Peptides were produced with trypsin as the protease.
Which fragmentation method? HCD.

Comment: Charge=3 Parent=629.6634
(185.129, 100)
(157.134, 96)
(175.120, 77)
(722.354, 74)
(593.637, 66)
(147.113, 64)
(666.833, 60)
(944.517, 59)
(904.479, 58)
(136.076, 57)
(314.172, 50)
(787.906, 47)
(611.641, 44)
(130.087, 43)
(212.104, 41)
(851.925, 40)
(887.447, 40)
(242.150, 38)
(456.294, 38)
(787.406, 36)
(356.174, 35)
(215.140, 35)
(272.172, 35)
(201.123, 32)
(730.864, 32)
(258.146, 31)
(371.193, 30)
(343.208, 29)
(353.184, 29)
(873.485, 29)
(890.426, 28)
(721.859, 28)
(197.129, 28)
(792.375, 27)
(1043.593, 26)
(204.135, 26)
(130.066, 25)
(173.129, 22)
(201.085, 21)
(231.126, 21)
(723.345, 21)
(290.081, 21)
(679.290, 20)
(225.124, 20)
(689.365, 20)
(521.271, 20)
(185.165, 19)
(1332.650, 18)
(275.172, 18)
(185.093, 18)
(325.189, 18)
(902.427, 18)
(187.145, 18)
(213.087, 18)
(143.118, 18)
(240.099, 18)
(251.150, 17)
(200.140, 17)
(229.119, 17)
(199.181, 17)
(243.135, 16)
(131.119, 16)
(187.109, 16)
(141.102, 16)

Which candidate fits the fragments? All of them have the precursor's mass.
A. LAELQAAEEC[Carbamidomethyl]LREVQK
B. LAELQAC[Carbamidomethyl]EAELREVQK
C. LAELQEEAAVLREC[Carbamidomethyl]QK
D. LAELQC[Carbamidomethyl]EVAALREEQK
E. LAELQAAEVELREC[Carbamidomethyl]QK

Answer: D, LAELQC[Carbamidomethyl]EVAALREEQK. Count the b and y ions that match: 10 for A, 10 for B, 10 for C, 14 for D and 10 for E.

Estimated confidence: 0.90
Fragment annotation: 130.09 [y1-NH3]; 147.11 [y1]; 157.13 [a2]; 185.13 [b2]; 201.12 [int EV-CO]; 215.14 [int EL-CO]; 225.12 [int EL-H2O]; 229.12 [int EV]; 242.15 [int LQ]; 243.14 [int EL]; 258.15 [y2-NH3]; 275.17 [y2]; 290.08 [int C[Carbamidomethyl]E]; 314.17 [b3]; 353.18 [int ELQ-H2O]; 371.19 [int ELQ]; 666.83 [y11²⁺]; 689.37 [y5]; 721.86 [y12-H2O²⁺]; 722.35 [y12-NH3²⁺]; 730.86 [y12²⁺]; 787.41 [y13²⁺]; 787.91 [y13²⁺ iso1]; 851.93 [y14²⁺]; 873.49 [y7]; 887.45 [y15²⁺]; 944.52 [y8]; 1043.59 [y9]; 1332.65 [y11]